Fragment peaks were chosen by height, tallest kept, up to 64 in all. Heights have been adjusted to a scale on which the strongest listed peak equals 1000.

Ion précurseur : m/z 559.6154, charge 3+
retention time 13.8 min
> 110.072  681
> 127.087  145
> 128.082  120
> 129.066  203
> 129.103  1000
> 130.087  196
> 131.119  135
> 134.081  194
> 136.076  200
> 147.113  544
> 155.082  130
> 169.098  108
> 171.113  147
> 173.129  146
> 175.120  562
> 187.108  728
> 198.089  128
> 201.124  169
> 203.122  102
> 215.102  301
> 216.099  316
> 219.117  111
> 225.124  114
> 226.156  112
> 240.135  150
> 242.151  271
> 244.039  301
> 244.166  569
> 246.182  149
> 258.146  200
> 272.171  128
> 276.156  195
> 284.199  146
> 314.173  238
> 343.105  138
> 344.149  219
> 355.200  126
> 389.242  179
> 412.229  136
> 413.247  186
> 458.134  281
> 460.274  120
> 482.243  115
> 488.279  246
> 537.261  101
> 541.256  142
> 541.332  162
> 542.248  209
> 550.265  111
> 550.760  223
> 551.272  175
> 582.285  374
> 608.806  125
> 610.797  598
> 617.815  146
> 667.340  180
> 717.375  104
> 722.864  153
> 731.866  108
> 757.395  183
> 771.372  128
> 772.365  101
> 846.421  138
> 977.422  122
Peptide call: AGSQLGPGYQ[+0.9840]HHAQPK
Match probability: 0.85
Chemical formula: C73H109N23O23 | Precursor error: +10.5 ppm | Backbone bonds with an ion: 9 of 15 | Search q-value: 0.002 | Source protein: Kinesin-like protein KIF23 (KIF23, Q02241) | Location: 941-956 | Order taken from the database: A1-G2, P7-Y9, H11-Q14
Identified fragments: 110.072 imm(H); 129.066 b2; 129.103 y1-H2O; 130.087 y1-NH3; 136.076 imm(Y); 147.113 y1; 198.089 b3-H2O; 216.099 b3; 226.156 y2-H2O; 244.166 y2; 355.200 y3-NH3; 582.285 y10 2+; 610.797 y11 2+; 667.340 y12 2+; 717.375 y6; 846.421 y7

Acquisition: Species sampled: Homo sapiens. Digestion enzyme: trypsin. The spectra come from Q Exactive, and fragmentation was by HCD.